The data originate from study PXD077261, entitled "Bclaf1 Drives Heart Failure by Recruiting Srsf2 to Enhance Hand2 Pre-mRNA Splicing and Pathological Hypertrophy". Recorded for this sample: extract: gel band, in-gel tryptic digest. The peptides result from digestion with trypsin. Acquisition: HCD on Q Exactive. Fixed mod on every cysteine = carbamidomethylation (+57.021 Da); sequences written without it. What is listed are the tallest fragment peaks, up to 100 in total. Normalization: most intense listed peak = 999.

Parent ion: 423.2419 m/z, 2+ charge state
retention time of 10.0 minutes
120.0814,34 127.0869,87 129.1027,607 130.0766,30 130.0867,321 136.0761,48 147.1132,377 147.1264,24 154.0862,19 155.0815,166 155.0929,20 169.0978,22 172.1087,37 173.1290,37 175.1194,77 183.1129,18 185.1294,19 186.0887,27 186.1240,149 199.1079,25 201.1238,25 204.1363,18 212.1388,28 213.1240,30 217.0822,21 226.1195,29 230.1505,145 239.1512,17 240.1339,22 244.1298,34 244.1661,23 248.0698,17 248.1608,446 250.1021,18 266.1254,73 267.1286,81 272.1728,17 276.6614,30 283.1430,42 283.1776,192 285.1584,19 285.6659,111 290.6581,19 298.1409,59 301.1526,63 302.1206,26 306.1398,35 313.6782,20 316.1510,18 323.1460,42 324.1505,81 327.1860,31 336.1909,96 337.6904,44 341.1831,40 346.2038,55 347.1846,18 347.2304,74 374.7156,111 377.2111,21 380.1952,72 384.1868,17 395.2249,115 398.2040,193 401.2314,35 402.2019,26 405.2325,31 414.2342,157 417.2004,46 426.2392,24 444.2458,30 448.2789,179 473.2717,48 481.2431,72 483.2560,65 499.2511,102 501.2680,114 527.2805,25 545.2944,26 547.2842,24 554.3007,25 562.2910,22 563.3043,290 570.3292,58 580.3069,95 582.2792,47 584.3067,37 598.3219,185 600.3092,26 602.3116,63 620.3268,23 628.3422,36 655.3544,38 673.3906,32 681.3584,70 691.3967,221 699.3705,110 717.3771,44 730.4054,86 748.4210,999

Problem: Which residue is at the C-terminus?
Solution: Residue: lysine (K).

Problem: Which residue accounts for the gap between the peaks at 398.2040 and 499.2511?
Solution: The match is threonine (T): gap 101.0471, residue mass 101.0477.

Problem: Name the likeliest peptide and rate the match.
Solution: PGKDTVTK - confident

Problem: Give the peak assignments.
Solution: 147.1132 (y1 +K) | 248.1608 (y2 +T) | 347.2304 (y3 +V) | 448.2789 (y4 +T) | 563.3043 (y5 +D) | 691.3967 (y6 +K) | 346.2038 (y6++) | 748.4210 (y7 +G) | 374.7156 (y7++) | 155.0815 (b2 +PG) | 283.1776 (b3 +K) | 398.2040 (b4 +D) | 499.2511 (b5 +T) | 598.3219 (b6 +V) | 699.3705 (b7 +T) | 129.1027 (y1-H2O) | 130.0867 (y1-NH3) | 230.1505 (y2-H2O) | 545.2944 (y5-H2O) | 673.3906 (y6-H2O) | 337.6904 (y6-NH3++) | 730.4054 (y7-H2O) | 380.1952 (b4-H2O) | 481.2431 (b5-H2O) | 580.3069 (b6-H2O) | 290.6581 (b6-H2O++) | 681.3584 (b7-H2O) | 341.1831 (b7-H2O++) | 127.0869 (a2) | 570.3292 (a6) | 414.2342 (precursor-H2O++) | 173.1290 (internal-TV-CO) | 183.1129 (internal-TV-H2O) | 186.1240 (internal-GK) | 201.1238 (internal-TV) | 217.0822 (internal-DT) | 244.1298 (internal-KD) | 298.1409 (internal-DTV-H2O) | 301.1526 (internal-GKD) | 316.1510 (internal-DTV) | 402.2019 (internal-GKDT) | 417.2004 (internal-DTVT) | 444.2458 (internal-KDTV)

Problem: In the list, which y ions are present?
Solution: y1, y2, y3, y4, y5, y6 and y7.